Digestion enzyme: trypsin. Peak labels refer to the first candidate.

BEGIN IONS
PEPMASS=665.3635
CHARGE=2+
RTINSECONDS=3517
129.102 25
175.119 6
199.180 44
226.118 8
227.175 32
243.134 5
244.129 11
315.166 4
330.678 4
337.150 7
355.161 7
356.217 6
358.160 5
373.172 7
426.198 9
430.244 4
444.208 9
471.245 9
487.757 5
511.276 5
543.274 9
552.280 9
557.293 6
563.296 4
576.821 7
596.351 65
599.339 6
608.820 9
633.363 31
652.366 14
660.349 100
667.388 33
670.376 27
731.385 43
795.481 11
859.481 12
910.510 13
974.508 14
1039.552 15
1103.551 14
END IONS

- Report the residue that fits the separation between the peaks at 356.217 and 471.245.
  The gap comes to 115.028. The residue that fits is aspartate (D), residue mass 115.027.

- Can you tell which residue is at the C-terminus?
  Arginine [R].

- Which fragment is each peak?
  y1 +R at 175.119, y5 at 563.296, y6 +P at 660.349, y6 2+ at 330.678, y7 +A at 731.385, y8 +K at 859.481, y8 2+ at 430.244, y9 +D at 974.508, y9 2+ at 487.757, y10 +E at 1103.551, y10 2+ at 552.280, y11 2+ +L at 608.820, b2 +LL at 227.175, b3 +E at 356.217, b4 +D at 471.245, b5 +K at 599.339, b6 +A at 670.376, y6-CH4SO at 596.351, y7-CH4SO at 667.388, y8-CH4SO at 795.481, y9-CH4SO at 910.510, y10-CH4SO at 1039.552, y10-H2O 2+ at 543.274, y11-CH4SO 2+ at 576.821, b6-H2O at 652.366, a2 at 199.180, precursor-CH4SO 2+ at 633.363, int. APG at 226.118, int. LE at 243.134, int. DK at 244.129, int. DKA at 315.166, int. EDK-H2O at 355.161, int. LED at 358.160, int. EDK at 373.172, int. EDKA at 444.208

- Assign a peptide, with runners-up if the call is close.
  LLEDKAPGIM[Oxidation]AR, very high, 99%

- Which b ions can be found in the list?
  b2, b3, b4, b5 and b6.

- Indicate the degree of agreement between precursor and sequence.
  We calculate m/z 665.3634, so the error is +0.2 ppm.

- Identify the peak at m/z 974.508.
  Assignment for m/z 974.508: y9, i.e. the last 9 residues (DKAPGIMAR), charge 1+.

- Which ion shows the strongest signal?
  The ion at m/z 660.349 is y6, corresponding to the last 6 residues (PGIMAR), charge 1+.